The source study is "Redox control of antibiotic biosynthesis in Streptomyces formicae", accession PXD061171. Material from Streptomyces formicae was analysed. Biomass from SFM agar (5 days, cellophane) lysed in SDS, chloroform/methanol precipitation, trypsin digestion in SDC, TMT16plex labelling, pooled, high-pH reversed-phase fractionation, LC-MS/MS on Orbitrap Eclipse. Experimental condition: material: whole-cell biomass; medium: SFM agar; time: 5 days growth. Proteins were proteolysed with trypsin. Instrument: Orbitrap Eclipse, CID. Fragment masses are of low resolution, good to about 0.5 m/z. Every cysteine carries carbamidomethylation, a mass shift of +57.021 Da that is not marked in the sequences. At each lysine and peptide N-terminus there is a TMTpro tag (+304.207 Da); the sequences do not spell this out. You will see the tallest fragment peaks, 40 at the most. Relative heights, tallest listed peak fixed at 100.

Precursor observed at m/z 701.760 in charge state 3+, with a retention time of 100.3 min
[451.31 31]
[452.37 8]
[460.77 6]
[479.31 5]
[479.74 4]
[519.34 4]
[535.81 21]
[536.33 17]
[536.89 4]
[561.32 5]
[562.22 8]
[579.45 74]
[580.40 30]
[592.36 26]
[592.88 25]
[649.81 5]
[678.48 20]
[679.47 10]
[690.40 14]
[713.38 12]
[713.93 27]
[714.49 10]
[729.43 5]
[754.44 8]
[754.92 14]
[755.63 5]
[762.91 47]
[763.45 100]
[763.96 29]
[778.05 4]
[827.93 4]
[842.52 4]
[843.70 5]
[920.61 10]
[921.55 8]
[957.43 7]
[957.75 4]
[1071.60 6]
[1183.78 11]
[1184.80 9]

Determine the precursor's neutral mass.
2102.258 Da, where the mass equals 3 times (m/z − 1.00728).

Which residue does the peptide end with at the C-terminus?
K = lysine.

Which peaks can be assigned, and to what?
y1 +K 451.31, y2 +Q 579.45, y3 +V 678.48, y5 +NQ 920.61, y5^2+ 460.77, b2 +DV 519.34, b4 +PI 729.43, b6^2+ +ID 479.31, b7^2+ +L 535.81, b8 +I 1183.78, b8^2+ 592.36, b10^2+ +NQ 713.38, b11^2+ +V 763.45, y2-H2O 561.32, b11-H2O^2+ or b11-NH3^2+ 754.44, y1 isotope 452.37, y2 isotope 580.40, y3 isotope 679.47, b8 isotope 1184.80

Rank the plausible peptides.
DVPIIDLINQVQK, very strong